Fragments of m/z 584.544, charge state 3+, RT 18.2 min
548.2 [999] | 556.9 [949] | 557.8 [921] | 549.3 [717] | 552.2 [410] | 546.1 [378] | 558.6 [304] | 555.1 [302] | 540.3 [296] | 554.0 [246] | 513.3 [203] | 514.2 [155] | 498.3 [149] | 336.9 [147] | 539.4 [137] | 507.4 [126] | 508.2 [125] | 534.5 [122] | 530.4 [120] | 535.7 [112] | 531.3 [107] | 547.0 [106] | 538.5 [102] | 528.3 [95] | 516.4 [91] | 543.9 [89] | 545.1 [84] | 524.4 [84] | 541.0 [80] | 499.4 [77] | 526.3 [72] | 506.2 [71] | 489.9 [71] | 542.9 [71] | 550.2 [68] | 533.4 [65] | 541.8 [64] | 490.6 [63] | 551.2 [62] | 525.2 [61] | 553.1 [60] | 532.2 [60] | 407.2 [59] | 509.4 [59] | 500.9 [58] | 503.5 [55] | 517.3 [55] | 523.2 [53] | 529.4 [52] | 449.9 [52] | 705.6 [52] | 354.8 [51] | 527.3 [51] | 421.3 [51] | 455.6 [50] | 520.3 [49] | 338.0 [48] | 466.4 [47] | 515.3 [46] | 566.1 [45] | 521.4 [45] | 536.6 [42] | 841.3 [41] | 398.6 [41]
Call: KFDHESS(+79.97)PGT(+79.97)DEDK
Estimated probability: 80%
Not ruled out: KFDHES(+79.97)SPGT(+79.97)DEDK [5%]
The fragments leave the site open.
Protein: Peptidyl-prolyl cis-trans isomerase G (PPIG, Q13427) | Neutral mass: 1750.610 Da
Ions assigned (first sequence): 506.2 [y4], 841.3 [y7], 421.3 [y7^2+], 548.2 [y9^2+], 528.3 [b4], 407.2 [b7-98^2+], 524.4 [b9-18^2+], 552.2 [parent-98^3+]

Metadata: The sample was prepared from Homo sapiens. Conditions of this sample: strain: HEK293 SHP2 knockout; material: cells; genotype: SHP2 C459S/D425A substrate-trapping mutant; treatment: EGF; extract: global, PT66 phosphotyrosine antibody and PolyMAC enrichment. Digestion was done with trypsin. Run on LTQ Orbitrap Velos, fragmented with CID. The fragment scans are low resolution (about ±0.5 m/z).